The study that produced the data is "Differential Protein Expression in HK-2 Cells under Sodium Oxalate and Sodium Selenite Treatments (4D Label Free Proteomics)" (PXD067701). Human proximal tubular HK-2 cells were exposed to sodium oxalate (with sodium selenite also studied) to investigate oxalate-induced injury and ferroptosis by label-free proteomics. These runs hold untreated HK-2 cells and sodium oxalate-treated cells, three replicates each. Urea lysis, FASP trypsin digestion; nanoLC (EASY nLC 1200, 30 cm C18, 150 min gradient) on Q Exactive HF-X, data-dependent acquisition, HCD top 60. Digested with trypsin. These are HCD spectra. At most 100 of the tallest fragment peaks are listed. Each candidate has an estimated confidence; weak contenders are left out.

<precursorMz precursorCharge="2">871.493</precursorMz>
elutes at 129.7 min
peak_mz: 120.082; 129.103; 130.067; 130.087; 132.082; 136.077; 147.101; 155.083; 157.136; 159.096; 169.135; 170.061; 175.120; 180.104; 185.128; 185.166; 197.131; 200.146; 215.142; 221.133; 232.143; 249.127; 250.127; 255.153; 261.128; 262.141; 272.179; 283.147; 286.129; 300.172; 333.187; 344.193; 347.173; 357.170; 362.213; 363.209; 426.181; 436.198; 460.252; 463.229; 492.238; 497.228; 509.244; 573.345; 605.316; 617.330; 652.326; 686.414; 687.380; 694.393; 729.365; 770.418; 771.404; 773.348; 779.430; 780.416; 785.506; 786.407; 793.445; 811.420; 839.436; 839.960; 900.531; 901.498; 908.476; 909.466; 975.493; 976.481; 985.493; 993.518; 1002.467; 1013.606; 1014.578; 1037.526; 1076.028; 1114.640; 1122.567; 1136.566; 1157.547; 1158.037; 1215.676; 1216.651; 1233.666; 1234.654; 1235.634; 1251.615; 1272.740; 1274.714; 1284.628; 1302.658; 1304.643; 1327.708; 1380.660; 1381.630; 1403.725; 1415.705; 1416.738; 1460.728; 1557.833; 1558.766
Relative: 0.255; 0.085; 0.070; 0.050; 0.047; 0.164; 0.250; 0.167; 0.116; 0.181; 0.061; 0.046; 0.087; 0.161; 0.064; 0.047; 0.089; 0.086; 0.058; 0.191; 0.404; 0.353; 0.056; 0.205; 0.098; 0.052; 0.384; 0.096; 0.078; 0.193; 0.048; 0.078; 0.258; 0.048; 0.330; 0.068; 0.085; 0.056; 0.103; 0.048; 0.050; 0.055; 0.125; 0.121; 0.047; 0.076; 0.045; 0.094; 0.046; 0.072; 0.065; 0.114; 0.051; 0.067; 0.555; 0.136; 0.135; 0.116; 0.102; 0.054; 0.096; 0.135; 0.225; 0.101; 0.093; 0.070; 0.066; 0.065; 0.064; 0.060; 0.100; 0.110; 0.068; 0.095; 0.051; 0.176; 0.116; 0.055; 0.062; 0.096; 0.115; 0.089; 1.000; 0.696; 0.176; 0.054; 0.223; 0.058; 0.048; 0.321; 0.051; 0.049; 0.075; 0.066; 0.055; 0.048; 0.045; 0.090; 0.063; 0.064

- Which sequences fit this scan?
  {"ALPGMGTTIDVILIN(+0.98)GR": "99%"}

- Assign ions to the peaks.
  157.136 is a2+ | 175.120 is y1+ | 185.128 is b2+ | 232.143 is y2+ | 347.173 is y3+ | 460.252 is y4+ | 573.345 is y5+ | 686.414 is y6+ | 729.365 is b8+ | 770.418 is y15-H2O++ | 779.430 is y15++ | 785.506 is y7+ | 900.531 is y8+ | 1013.606 is y9+ | 1114.640 is y10+ | 1215.676 is y11+ | 1272.740 is y12+ | 1557.833 is y15+

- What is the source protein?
  Eukaryotic translation initiation factor 5B (EIF5B, O60841), residues 865 to 881.

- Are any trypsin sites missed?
  No missed cleavages.

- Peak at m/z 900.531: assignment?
  Peak at m/z 900.531, assigned y8+: the last 8 residues (DVILINGR), charge 1+.